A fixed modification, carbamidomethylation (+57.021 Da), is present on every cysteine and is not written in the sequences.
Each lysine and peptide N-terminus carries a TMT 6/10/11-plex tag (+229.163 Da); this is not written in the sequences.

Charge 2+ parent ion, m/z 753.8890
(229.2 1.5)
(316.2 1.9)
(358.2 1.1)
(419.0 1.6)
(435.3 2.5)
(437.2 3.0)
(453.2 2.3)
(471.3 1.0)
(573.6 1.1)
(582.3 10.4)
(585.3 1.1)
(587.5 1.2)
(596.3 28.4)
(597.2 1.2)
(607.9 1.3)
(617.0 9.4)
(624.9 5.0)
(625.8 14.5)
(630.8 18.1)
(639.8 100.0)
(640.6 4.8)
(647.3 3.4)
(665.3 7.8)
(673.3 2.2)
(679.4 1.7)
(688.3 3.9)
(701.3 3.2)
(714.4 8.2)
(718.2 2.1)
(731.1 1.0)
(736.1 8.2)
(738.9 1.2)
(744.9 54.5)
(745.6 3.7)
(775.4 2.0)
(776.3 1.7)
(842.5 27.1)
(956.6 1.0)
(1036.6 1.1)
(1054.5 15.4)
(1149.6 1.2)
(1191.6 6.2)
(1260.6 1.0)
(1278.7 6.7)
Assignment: QLNEQPDHSPL
Probability: 99%
Modified residues: only the fixed ones
Monoisotopic mass: 1505.7677 Da
Explained intensity: 79%
Bond coverage: 9 of 10
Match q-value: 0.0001
Protein: Alpha-tocopherol transfer protein (Ttpa, P41034)
Termini: one end was not made by the enzyme
Residues the ladder does not order: P6-D7
Assignments: 229.2 [y2] | 316.2 [y3] | 358.2 [b1] | 435.3 [y4-18] | 471.3 [b2] | 585.3 [b3] | 596.3 [b8^2] | 630.8 [b9-18^2] | 639.8 [b9^2] | 647.3 [y6-18] | 665.3 [y6] | 688.3 [b10^2] | 714.4 [b4] | 744.9 [parent-18^2] | 745.6 [parent-17^2] | 775.4 [y7-18] | 842.5 [b5] | 1054.5 [b7] | 1191.6 [b8] | 1260.6 [b9-18] | 1278.7 [b9]

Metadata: Sample source (organism): Rattus norvegicus. Proteolytic enzyme: trypsin. For these measurements the instrument was Orbitrap Fusion Lumos and fragmentation was done by CID. MS2 resolution: low (0.5 m/z tolerance).